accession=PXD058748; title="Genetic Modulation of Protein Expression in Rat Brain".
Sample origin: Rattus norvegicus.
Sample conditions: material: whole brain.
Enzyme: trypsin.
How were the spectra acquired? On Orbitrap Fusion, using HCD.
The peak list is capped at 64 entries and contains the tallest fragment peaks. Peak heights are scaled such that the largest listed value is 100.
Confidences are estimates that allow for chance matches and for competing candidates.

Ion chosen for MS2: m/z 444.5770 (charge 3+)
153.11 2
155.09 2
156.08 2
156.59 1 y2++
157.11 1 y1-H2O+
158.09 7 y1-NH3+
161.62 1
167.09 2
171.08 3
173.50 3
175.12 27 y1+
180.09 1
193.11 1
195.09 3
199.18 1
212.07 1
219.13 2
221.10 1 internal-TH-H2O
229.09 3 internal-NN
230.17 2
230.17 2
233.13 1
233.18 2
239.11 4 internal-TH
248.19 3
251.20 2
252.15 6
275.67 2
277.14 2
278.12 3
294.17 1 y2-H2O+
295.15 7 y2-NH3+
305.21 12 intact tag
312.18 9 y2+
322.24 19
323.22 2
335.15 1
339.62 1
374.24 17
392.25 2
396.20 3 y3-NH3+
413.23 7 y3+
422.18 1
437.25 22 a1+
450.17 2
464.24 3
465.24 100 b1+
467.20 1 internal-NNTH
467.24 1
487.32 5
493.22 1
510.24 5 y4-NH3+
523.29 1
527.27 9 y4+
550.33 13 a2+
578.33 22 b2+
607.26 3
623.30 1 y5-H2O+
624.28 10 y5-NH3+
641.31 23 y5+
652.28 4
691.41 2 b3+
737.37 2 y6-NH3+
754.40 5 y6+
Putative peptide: (+304.21)-C(+57.02)IINNTHR
Conf.: very high
Competing matches: none found
Molecular formula: C49[13C]7H95N17[15N]2O16S
Precursor error: -0.7 ppm
Intensity explained: 73%
Cleavages seen: 7 of 7
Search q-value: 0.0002
Residues whose order the peaks leave open: none